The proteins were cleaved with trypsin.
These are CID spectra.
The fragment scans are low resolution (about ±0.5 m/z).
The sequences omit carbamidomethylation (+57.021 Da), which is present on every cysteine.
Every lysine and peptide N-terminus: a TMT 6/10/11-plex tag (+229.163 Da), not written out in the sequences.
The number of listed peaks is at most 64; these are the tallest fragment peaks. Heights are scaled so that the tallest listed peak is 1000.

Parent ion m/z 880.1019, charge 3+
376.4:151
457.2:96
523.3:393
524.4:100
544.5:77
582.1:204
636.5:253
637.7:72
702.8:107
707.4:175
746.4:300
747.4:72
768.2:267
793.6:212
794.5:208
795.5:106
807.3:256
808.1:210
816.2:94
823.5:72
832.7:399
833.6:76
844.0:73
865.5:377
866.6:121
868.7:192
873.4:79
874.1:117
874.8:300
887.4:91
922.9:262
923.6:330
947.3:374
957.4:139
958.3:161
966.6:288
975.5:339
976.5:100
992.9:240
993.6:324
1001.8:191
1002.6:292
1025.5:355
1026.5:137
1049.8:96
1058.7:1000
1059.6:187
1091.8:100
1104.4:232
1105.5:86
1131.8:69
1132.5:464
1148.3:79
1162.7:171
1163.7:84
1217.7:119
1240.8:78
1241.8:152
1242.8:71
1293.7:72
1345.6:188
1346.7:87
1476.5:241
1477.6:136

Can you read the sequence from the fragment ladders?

Precursor at m/z 880.1019 and 3+, hence neutral mass 2637.284 Da.

y series (read from the C-terminus; start 19.018, water plus a proton):
y1 376.4: +357.4 = K(+229.16)
y2 523.3: +146.9 = F
y3 636.5: +113.2 = L/I
y4 707.4: +70.9 = A
y5 794.5: +87.1 = S
y6 865.5: +71.0 = A
y7 1025.5: +160.0 = C(+57.02)
y8 1162.7: +137.2 = H
y9 1293.7: +131.0 = M
Delta mass, final y ion to intact peptide (MH+): 1344.6 = a gap of unknown composition

b ions, from the N-terminus, starting at a proton (1.007):
b2 457.2: +456.2 = a gap (could be A + R, or L/I + N, or Q + V, after taking off the terminal +229.16, in either order)
b3 544.5: +87.3 = S
b5 746.4: +201.9 = a gap (could be A + M, or D + S, or T + T, in either order)
b7 975.5: +229.1 = a gap (could be D + N, or Q + T, in either order)
b8 1104.4: +128.9 = E
b9 1217.7: +113.3 = L/I
b10 1345.6: +127.9 = Q

These singly charged ions give only part of the sequence: [gap 456.2]S[gap 201.9][gap 229.1]ELQMHCASALFK. L stands for leucine or isoleucine, which have the same mass.

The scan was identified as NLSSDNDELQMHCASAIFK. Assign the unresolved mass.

The gap of 456.2 is [TMT6plex]-NL, calculated 456.290.
The gap of 201.9 is SD, calculated 202.059.
The gap of 229.1 is ND, calculated 229.070.
The peptide's calculated mass is 2637.293 Da.

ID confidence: 99%
Identified fragments: 376.4 y1, 457.2 b2, 523.3 y2, 524.4 y2 isotope, 544.5 b3, 582.1 y8^2+, 636.5 y3, 637.7 y3 isotope, 707.4 y4, 746.4 b5, 747.4 b5 isotope, 768.2 y11^2+, 794.5 y5, 795.5 y5 isotope, 807.3 b12^2+, 823.5 y12-H2O^2+, 832.7 y12^2+, 865.5 y6, 866.6 y6 isotope, 874.1 prec-H2O^3+, 887.4 b13^2+, 922.9 b14^2+, 947.3 y14^2+, 957.4 b7-H2O or b15-H2O^2+, 966.6 b15^2+, 975.5 b7, 976.5 b7 isotope, 1001.8 b16^2+, 1025.5 y7, 1026.5 y7 isotope, 1058.7 b17^2+, 1091.8 y17^2+, 1104.4 b8, 1105.5 b8 isotope, 1132.5 b18^2+, 1148.3 y18^2+, 1162.7 y8, 1163.7 y8 isotope, 1217.7 b9, 1293.7 y9, 1345.6 b10, 1346.7 b10 isotope